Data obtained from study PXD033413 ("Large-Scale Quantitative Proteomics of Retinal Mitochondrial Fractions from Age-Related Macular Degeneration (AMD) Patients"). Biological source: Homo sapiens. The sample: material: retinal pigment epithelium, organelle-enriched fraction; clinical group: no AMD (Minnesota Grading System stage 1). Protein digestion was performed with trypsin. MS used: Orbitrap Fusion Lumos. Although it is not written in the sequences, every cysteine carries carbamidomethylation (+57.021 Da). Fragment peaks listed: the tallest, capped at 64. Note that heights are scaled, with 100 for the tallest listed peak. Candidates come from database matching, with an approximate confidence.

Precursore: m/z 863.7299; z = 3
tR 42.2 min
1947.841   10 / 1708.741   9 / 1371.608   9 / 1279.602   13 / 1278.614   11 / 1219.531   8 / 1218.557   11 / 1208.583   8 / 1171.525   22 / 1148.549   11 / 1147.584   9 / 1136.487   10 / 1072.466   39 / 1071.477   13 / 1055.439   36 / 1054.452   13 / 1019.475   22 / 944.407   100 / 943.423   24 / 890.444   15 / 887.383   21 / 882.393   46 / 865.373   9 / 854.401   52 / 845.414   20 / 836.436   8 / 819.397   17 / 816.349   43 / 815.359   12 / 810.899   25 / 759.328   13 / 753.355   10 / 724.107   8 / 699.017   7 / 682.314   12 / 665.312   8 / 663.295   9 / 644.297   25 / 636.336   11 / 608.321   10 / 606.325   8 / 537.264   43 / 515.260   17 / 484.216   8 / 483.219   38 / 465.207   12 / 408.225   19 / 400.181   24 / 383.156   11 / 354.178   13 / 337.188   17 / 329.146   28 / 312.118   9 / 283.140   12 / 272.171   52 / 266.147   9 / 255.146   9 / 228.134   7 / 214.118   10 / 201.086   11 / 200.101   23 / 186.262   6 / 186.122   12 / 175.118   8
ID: AQEAPGQAEPPAAAEVQGAGN(+0.98)ENEPR
Estimated confidence: 99%
Elemental formula: C106H165N33O43 | Intensity explained: 70% | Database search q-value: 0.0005 | Taxon: Homo sapiens | Stretches of unproven order: A1-Q2, P5-Q7, P10-A13, A14-E15, N23-E24
What each peak is: 944.407 -> y9, 854.401 -> y17++, 272.171 -> y2, 882.393 -> b9, 816.349 -> y7, 537.264 -> int(PPAAAE), 1072.466 -> y10, 483.219 -> int(PGQAE), 1055.439 -> y10-NH3, 329.146 -> b3, 644.297 -> y5, 400.181 -> b4, 200.101 -> b2, 1171.525 -> y11, 887.383 -> y8, 408.225 -> int(PPAAA), 515.260 -> y4, 337.188 -> int(PPAA), 1054.452 -> y10-H2O, 354.178 -> int(APGQ), 759.328 -> y6, 682.314 -> b7, 283.140 -> int(PGQ), 383.156 -> b4-NH3, 1218.557 -> b13, 201.086 -> int(EA), 753.355 -> b8, 214.118 -> int(AAA), 255.146 -> y2-NH3, 312.118 -> b3-NH3, 1371.608 -> y13, 266.147 -> int(PPA), 865.373 -> b9-NH3, 175.118 -> y1, 228.134 -> int(VQ)